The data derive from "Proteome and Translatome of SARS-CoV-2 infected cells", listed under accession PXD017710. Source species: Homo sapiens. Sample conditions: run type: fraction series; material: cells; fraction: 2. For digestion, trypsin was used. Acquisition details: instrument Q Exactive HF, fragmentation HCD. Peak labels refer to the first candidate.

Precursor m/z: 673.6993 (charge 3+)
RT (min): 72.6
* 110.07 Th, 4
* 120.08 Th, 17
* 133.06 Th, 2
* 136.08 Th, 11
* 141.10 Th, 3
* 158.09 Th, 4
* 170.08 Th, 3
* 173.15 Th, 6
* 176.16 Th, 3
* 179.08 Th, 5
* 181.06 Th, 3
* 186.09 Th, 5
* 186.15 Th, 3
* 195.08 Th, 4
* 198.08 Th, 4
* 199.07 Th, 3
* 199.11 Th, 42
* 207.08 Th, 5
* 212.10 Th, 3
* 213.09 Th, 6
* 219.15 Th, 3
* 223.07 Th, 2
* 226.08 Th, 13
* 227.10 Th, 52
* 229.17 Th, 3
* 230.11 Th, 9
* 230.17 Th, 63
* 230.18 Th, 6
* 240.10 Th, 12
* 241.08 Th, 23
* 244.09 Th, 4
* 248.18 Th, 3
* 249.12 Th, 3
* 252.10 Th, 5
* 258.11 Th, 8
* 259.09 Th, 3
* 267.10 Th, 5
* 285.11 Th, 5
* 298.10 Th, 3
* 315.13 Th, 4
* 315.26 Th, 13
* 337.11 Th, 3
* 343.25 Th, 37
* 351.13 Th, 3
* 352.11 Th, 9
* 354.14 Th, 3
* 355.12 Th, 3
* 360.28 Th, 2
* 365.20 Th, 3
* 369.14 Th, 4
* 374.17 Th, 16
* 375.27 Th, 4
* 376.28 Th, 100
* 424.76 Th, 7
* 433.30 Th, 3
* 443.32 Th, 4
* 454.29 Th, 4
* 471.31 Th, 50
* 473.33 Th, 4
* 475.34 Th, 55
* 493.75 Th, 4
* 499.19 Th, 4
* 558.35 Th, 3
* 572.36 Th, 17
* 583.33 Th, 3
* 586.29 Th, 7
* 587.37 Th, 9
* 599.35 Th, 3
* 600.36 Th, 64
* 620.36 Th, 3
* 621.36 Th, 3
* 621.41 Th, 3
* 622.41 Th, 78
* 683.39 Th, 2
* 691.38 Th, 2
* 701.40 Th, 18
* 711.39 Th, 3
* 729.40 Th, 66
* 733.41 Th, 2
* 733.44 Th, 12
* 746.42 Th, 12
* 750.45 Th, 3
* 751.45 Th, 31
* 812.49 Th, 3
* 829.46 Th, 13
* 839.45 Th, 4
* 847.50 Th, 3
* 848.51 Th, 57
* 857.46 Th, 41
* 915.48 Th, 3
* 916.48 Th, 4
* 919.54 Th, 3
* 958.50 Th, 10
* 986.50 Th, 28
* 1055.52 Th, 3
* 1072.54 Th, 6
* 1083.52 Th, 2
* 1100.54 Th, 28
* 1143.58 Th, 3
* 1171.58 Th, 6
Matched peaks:
  376.28 y1+ +K[TMT6plex]
  475.34 y2+ +V
  622.41 y3+ +F
  751.45 y4+ +E
  848.51 y5+ +P
  424.76 y5++
  919.54 y6+ +A
  343.25 b1+ +[TMT6plex]-L
  471.31 b2+ +Q
  600.36 b3+ +E
  729.40 b4+ +E
  857.46 b5+ +Q
  986.50 b6+ +E
  1100.54 b7+ +N
  1171.58 b8+ +A
  733.44 y4-H2O+
  454.29 b2-NH3+
  583.33 b3-NH3+
  711.39 b4-H2O+
  839.45 b5-H2O+
  1083.52 b7-NH3+
  315.26 a1+
  443.32 a2+
  572.36 a3+
  701.40 a4+
  829.46 a5+
  958.50 a6+
  1072.54 a7+
  1143.58 a8+
  158.09 NA-CO internal
  186.09 NA internal
  199.11 PE-CO internal
  226.08 EN-H2O internal
  227.10 PE internal
  230.11 QE-CO internal
  240.10 QE-H2O internal
  241.08 EE-H2O internal
  244.09 EN internal
  258.11 QE internal
  259.09 EE internal
  315.13 ENA internal
  374.17 PEF internal
  120.08 Imm-F
  230.17 tag ion
Best candidate: [TMT6plex]-LQEEQENAPEFVK[TMT6plex]
Certainty: very high
Molecular formula: C84[13C]8H145N19[15N]2O29
Calculated mass: 2018.0726 Da
Mass error: +1.7 ppm
Bond coverage: 12 of 12
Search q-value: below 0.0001
Source protein: Protein FAM107B (FAM107B, Q9H098)
Position in protein: 101-113
Neutral mass: 2018.076 Da